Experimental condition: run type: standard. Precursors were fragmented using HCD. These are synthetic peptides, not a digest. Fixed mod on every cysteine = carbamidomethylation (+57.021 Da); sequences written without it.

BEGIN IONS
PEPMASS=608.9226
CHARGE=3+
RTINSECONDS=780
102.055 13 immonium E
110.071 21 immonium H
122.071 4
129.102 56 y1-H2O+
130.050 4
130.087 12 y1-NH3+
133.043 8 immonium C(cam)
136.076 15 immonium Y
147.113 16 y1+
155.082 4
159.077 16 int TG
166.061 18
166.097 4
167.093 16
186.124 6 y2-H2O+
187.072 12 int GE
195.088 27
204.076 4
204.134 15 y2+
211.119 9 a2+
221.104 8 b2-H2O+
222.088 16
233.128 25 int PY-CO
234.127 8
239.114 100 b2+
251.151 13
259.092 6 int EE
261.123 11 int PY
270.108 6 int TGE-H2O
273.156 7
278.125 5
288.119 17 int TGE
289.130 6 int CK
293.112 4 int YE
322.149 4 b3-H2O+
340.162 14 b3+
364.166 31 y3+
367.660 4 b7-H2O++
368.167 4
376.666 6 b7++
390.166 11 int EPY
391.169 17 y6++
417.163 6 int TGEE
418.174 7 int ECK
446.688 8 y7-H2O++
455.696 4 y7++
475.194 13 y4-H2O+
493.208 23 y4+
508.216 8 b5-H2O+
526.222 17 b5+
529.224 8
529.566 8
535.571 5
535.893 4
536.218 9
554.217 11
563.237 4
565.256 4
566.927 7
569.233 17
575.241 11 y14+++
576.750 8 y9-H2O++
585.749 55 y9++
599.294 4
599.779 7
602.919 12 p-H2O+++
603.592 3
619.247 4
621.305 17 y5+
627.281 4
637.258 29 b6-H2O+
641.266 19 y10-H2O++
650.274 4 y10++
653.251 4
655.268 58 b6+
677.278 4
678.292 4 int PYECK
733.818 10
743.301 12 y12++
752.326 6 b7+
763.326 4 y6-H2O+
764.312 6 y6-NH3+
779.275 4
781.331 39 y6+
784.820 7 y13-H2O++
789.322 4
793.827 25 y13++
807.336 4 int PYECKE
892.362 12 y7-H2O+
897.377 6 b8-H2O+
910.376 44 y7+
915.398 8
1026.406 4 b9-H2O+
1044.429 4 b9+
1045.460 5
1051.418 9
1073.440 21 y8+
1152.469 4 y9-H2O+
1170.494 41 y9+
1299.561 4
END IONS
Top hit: THTGEEPYECKECGK
How sure: 99%
Mods: only the fixed ones | Calculated monoisotopic mass: 1823.7454 Da | Precursor error: +0.3 ppm | Explained intensity: 78% | Bonds covered: 13 of 14 | Measured neutral mass: 1823.746 Da | Order not shown by the fragments: G4-E5